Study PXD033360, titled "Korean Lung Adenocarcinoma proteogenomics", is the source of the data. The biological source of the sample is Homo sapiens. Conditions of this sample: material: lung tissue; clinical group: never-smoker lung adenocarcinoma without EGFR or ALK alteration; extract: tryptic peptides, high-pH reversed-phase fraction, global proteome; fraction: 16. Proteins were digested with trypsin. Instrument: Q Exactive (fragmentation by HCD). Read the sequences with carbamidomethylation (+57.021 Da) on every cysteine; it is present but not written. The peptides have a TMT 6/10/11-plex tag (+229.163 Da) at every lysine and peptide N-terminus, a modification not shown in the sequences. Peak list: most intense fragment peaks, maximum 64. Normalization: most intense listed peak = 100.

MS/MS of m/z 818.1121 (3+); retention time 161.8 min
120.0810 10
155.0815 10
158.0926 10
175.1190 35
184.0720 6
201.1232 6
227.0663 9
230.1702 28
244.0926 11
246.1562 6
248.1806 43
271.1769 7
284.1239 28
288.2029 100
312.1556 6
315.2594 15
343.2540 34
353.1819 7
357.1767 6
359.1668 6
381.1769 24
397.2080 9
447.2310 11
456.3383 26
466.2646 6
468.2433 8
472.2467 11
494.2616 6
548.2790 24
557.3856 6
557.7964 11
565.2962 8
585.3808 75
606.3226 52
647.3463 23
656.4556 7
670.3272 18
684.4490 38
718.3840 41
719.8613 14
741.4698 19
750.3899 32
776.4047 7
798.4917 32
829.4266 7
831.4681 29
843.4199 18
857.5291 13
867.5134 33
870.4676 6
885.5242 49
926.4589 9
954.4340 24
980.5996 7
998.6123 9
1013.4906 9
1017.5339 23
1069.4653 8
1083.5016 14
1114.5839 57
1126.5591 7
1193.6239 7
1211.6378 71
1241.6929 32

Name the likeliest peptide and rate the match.
ILEVGGSLQDPPGELAVTANSR
Confidence: very high, 99%

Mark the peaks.
int(PG) = 155.0815, y1-NH3 = 158.0926, y1 = 175.1190, int(SL) = 201.1232, whole tag = 230.1702, int(QD) = 244.0926, int(PGE) = 284.1239, a1 = 315.2594, b1 = 343.2540, int(LQD) = 357.1767, y3-NH3 = 359.1668, int(PPGE) = 381.1769, int(PGEL) = 397.2080, y4 = 447.2310, b2 = 456.3383, int(PGELA) = 468.2433, y9-NH3++ = 472.2467, int(PPGEL) = 494.2616, y5 = 548.2790, a3 = 557.3856, y11++ = 557.7964, int(PPGELA) = 565.2962, b3 = 585.3808, y12++ = 606.3226, y6 = 647.3463, a4 = 656.4556, b4 = 684.4490, y7 = 718.3840, b5 = 741.4698, b6 = 798.4917, y8 = 831.4681, a7 = 857.5291, b7-H2O = 867.5134, b7 = 885.5242, b8-H2O = 980.5996, b8 = 998.6123, y10 = 1017.5339, y11 = 1114.5839, y12-H2O = 1193.6239, y12 = 1211.6378, b10 = 1241.6929

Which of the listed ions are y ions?
y1, y4, y5, y6, y7, y8, y10, y11 and y12.

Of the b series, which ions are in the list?
b1, b2, b3, b4, b5, b6, b7, b8 and b10.

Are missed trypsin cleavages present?
Count: 0.

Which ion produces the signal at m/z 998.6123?
Ion: b8. m/z: 998.6123. Corresponds to the first 8 residues (ILEVGGSL), charge 1+.